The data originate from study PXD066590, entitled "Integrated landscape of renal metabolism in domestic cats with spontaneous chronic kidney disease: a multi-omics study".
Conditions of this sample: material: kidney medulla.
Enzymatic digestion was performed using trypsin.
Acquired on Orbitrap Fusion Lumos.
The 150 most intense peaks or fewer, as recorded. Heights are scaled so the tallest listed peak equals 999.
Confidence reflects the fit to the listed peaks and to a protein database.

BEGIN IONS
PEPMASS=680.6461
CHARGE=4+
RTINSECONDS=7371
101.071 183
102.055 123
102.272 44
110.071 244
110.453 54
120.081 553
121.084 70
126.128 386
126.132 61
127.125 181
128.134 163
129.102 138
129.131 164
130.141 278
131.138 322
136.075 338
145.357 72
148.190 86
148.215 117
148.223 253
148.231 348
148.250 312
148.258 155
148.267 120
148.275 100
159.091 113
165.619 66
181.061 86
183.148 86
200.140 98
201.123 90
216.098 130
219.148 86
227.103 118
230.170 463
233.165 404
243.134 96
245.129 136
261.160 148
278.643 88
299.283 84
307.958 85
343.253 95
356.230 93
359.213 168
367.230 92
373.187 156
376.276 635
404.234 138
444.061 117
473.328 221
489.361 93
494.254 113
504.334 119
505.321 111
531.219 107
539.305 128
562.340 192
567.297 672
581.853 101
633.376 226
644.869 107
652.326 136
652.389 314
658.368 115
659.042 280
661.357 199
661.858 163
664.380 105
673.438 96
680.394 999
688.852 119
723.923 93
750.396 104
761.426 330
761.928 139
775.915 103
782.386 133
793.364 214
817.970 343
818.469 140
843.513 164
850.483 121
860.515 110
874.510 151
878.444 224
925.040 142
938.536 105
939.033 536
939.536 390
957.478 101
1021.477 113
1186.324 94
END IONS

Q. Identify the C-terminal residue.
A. Lysine, K.

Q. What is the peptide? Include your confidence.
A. {"EPEK(tmt)EIRPALELLEPIEQK(tmt)": 0.99}

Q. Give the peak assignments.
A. y1 (376.276); y2 (504.334); y3 (633.376); y5 (843.513); y9++ (664.380); b2 (227.103); b11++ (761.426); b12++ (817.970); b13++ (874.510); b14++ (939.033); a1 (102.055); imm. Q (101.071); cleaved tag (230.170); tag reporter (126.128); tag reporter (126.132); tag reporter (127.125); tag reporter (128.134); tag reporter (129.131); tag reporter (130.141); tag reporter (131.138); b11++ 13C (761.928); b12++ 13C (818.469); b14++ 13C (939.536)

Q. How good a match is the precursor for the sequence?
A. theoretical_mz=680.6466; error=-0.7 ppm.

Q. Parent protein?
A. Rab GDP dissociation inhibitor (GDI2, A0ABI7Y7N5), residues 361 to 379.

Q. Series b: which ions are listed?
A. b2, b11, b12, b13 and b14.

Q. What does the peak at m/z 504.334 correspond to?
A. The m/z 504.334 peak is y2, meaning the last 2 residues (QK), charge 1+.